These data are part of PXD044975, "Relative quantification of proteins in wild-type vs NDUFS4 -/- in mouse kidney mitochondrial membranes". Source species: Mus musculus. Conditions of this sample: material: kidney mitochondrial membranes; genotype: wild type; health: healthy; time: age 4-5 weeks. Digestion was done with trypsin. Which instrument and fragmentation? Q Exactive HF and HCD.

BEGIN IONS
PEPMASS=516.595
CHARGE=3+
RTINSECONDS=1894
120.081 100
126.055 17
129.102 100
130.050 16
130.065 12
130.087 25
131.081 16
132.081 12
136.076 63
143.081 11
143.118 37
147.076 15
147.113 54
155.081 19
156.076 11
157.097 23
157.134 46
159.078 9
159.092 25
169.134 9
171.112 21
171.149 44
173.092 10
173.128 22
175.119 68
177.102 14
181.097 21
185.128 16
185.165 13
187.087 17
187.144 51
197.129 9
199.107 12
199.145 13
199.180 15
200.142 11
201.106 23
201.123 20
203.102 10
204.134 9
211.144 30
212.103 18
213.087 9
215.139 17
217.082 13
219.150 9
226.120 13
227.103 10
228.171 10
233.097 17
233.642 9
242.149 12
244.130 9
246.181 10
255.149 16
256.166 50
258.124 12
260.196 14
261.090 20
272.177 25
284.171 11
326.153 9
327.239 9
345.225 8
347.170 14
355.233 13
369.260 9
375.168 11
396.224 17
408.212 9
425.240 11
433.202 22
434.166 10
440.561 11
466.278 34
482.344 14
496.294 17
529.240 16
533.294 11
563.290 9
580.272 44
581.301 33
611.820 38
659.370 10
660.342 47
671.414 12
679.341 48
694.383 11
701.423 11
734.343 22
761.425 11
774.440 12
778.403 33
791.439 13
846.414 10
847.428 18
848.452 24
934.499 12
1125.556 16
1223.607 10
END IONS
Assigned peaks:
y1+	175.119
Imm-Y	136.076
y12++	660.342
y11++	611.820
y3+	466.278
y4+	581.301
y7+	848.452
a2+	201.106
PGG internal	212.103
y6++	396.224
y10+	1125.556
PPGGYG internal	529.240
y6+	791.439
y12+++	440.561
PGGY internal	375.168
y5+	694.383
y3++	233.642
b3+	326.153
y10++	563.290
y11+++	408.212
First choice: MPPPGGYGPIDYKR
Confidence: 99%
Modifications: none
Molecular formula: C71H106N18O19S
Monoisotopic mass: 1546.7602 Da
Share of listed intensity explained: 23%
Bond coverage: 9 of 13
Protein's organism: Mus musculus
Precursor neutral mass: 1546.763 Da
Cleavage: one end was not made by the enzyme
Order not shown by the fragments: M1-P2, G5-Y7, Y12-K13